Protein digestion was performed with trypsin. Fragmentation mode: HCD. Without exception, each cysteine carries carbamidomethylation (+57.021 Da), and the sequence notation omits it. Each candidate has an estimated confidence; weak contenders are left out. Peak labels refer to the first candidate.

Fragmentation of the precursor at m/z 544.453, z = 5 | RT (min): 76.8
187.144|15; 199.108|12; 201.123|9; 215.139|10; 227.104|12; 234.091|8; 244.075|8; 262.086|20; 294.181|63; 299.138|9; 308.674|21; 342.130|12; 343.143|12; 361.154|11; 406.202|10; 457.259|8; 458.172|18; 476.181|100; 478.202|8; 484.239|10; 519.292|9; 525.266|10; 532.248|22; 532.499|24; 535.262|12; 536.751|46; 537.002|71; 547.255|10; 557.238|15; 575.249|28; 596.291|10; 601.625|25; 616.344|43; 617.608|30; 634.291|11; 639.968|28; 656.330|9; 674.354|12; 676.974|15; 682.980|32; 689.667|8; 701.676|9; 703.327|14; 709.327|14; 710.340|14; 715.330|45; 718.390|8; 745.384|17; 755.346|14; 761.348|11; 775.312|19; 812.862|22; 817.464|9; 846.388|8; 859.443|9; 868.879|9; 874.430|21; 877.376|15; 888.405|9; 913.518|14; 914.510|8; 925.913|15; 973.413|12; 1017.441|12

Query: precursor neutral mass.
Computed: 2717.229 Da. Method: (m/z − 1.00728) × 5.

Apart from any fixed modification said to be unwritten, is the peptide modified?
No, none.

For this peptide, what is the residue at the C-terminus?
K, that is, lysine.

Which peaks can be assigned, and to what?
294.181 y2 +FK
859.443 y7
601.625 y15(3+)
639.968 y16(3+) +D
682.980 y17(3+) +E
715.330 y18(3+) +P
262.086 b2 +CT
361.154 b3 +V
476.181 b4 +D
575.249 b5 +V
519.292 y4-H2O
244.075 b2-H2O
343.143 b3-H2O
458.172 b4-H2O
557.238 b5-H2O
234.091 a2
547.255 a5
342.130 int(PED)

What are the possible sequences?
CTVDVPEDLREACANENAHKDFK
How sure: very high, 99%